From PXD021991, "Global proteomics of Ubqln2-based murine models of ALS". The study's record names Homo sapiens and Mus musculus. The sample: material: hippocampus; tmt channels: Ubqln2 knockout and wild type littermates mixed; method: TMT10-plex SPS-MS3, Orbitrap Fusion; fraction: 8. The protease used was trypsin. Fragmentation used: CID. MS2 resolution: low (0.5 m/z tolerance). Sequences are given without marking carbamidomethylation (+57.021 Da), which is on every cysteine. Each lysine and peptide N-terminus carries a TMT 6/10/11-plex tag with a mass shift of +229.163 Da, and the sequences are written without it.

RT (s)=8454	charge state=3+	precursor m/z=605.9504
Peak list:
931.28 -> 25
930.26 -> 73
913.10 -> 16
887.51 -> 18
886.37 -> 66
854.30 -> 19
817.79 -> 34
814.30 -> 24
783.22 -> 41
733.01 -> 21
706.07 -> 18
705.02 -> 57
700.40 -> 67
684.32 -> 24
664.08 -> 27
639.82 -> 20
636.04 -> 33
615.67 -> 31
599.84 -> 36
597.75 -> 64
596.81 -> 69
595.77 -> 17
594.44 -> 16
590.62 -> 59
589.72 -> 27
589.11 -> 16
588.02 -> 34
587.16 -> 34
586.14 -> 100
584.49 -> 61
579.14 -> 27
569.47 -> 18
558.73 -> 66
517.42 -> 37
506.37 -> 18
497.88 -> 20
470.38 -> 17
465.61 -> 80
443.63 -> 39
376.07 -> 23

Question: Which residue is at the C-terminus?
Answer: Y, that is, tyrosine.

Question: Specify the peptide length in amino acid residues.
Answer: It contains 12 residues.

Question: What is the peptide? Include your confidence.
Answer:
1. NYEFM(ox)WNPHLGY (confidence 99%)

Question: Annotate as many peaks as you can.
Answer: 443.63 -> y7++, 517.42 -> y8++, 558.73 -> b6++, 586.14 -> y5, 587.16 -> y5 iso1, 590.62 -> y9++, 599.84 -> p-H2O+++, 615.67 -> b7++, 636.04 -> b3, 664.08 -> b8++, 700.40 -> y6, 733.01 -> b9++, 783.22 -> b4, 817.79 -> b11++, 886.37 -> y7, 887.51 -> y7 iso1, 930.26 -> b5, 931.28 -> b5 iso1

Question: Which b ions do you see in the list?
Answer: b3, b4, b5, b6, b7, b8, b9 and b11.

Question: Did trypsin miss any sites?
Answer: None present.

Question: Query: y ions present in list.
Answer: y5, y6, y7, y8 and y9.